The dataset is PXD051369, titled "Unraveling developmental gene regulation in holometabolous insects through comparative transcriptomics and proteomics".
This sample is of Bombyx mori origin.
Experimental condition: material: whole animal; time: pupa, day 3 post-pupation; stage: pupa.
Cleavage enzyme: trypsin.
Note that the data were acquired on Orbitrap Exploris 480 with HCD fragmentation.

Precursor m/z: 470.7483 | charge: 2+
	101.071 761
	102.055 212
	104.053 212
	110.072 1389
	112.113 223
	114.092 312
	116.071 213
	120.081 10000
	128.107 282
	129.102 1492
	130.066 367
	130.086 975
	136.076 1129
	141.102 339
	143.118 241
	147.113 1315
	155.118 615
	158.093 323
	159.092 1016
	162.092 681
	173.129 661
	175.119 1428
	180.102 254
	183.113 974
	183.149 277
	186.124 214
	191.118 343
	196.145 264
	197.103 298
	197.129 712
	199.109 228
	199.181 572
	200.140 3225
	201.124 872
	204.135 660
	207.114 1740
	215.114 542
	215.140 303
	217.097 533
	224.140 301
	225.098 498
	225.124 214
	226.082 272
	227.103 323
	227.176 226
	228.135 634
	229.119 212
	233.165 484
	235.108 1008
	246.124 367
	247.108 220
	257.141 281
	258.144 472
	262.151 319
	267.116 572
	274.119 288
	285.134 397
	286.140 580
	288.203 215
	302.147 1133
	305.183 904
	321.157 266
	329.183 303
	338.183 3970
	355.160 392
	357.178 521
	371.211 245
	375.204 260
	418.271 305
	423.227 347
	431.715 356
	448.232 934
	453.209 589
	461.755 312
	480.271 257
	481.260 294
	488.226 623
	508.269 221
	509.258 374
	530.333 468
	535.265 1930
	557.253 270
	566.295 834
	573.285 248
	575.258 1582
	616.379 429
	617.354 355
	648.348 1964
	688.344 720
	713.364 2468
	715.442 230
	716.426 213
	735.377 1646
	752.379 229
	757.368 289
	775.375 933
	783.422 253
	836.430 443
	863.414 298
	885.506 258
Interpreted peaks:
| m/z | ion |
|---|---|
| 175.119 | y1 +R |
| 338.183 | y2 +Y |
| 453.209 | y3 +D |
| 566.295 | y4 +I |
| 713.364 | y5 +F |
| 228.135 | b2 +NL |
| 375.204 | b3 +F |
| 158.093 | y1-NH3 |
| 321.157 | y2-NH3 |
| 200.140 | a2 |
| 120.081 | F immonium |
| 136.076 | Y immonium |
Possible peptides: {"NLFIDYR": "very strong, 98%"}
Elemental formula: C44H65N11O12
Error: +0.7 ppm
Bond coverage: 5 of 6
Protein's organism: Bombyx mori
Measured neutral mass: 939.482 Da